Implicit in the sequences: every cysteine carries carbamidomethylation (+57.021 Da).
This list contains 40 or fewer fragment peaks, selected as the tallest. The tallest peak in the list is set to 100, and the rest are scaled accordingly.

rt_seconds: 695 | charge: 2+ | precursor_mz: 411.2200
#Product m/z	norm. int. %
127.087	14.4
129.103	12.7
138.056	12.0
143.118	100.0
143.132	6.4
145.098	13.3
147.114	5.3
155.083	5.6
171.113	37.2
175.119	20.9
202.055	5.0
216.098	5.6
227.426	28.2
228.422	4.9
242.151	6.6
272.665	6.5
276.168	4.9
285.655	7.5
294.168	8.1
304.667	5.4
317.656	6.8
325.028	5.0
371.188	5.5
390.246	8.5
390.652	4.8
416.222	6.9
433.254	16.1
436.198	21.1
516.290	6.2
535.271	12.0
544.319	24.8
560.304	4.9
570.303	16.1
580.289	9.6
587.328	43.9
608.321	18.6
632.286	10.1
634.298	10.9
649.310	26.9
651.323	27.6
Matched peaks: a2 143.12, y5-CH4SO 587.33, b2 171.11, y5 651.32, y1 175.12, y3 433.25, y5-NH3 634.30, y4 580.29, y3-NH3 416.22, y5-NH3 2+ 317.66, b3 242.15, y4-CH4SO 516.29
Sequence: AVAM(+15.99)SK(+43.01)R
Assignment confidence: 90%
Next best: nothing close
Modified residues: oxidation on M4 and carbamylation on K6
Formula: C32H60N12O11S
Error: +3.6 ppm
Cleavages seen: 4 of 6
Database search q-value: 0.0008
Order not shown by the fragments: A1-V2, S5-K6

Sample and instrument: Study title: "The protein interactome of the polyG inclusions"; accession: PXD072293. Material from Homo sapiens was analysed. HEK293T nuclei treated with DNase/RNase, washed with 2 M NaCl and 4% sarcosyl, ultracentrifuged to an insoluble inclusion fraction; trypsin digestion; label-free LC-MS/MS. Experimental condition: strain: HEK293T; material: cells; genotype: nuclear polyG-EGFP overexpression; treatment: transfection with polyG-EGFP plasmid; time: 48 hours post transfection; extract: purified sarcosyl-insoluble inclusion fraction. Protease: trypsin. Mass spectrometer: timsTOF Pro. Fragmentation method: HCD.